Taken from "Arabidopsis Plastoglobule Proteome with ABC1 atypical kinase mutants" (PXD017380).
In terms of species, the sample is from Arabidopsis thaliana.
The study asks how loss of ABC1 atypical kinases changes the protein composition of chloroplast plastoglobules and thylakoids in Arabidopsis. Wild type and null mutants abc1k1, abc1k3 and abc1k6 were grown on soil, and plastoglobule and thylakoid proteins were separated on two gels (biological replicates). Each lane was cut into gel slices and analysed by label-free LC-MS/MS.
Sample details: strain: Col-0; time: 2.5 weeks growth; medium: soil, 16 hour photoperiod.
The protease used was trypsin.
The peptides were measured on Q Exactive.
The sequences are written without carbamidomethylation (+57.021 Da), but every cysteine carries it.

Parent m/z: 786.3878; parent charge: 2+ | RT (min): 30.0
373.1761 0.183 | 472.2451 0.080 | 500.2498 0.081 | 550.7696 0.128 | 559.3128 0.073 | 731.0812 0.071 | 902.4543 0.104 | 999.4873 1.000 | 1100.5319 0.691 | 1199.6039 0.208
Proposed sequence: SDLGVTPNNDGDVIR, 90%
Chemical formula: C64H106N20O26; Bond coverage: 4 of 14; Order not shown by the fragments: S1-G4, P7-D10, G11-R15
Assigned peaks: 373.1761 [b4], 472.2451 [b5], 500.2498 [y9(2+)], 550.7696 [y10(2+)], 559.3128 [y5], 999.4873 [y9], 1100.5319 [y10], 1199.6039 [y11]